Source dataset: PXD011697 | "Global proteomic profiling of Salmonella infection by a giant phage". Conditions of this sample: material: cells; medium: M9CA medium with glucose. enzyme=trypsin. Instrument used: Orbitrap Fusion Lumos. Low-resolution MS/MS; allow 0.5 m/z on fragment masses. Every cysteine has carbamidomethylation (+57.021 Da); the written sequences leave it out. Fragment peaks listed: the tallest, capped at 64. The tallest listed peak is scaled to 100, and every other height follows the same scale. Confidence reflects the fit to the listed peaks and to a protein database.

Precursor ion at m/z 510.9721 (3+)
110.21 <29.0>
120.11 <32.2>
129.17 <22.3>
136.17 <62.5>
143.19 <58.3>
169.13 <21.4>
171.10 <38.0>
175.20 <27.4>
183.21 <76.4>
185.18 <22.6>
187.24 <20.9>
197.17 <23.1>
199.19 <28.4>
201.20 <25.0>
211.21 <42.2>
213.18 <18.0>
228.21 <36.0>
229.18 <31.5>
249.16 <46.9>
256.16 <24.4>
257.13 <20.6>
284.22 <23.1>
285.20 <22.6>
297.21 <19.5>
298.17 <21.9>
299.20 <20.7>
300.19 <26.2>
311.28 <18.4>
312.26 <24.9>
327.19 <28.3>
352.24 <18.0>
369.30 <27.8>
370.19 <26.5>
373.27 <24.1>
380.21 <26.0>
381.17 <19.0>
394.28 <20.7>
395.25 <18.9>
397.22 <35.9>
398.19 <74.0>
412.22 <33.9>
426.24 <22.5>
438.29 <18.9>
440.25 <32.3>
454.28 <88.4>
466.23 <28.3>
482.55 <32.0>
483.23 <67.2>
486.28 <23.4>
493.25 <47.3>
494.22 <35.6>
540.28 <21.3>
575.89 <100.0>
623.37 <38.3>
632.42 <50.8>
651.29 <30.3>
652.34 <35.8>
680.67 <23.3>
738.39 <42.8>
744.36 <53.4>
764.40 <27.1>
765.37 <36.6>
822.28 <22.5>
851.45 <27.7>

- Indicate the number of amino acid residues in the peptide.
  It contains 14 residues.

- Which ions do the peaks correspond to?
  175.20: y1 | 373.27: y3 | 187.24: y3(2+) | 486.28: y4 | 623.37: y5 | 312.26: y5(2+) | 738.39: y6 | 851.45: y7 | 426.24: y7(2+) | 483.23: y8(2+) | 540.28: y9(2+) | 575.89: y10(2+) | 632.42: y11(2+) | 171.10: b2 | 397.22: b8(2+) | 256.16: y2-H2O | 143.19: a2 | 110.21: imm. H

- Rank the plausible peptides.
  AVPLADIIDHIVVR
Confidence: very strong, 99%
Other contenders: n/a

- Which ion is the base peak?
  m/z 575.89 = y10(2+); the last 10 residues (ADIIDHIVVR), charge 2+.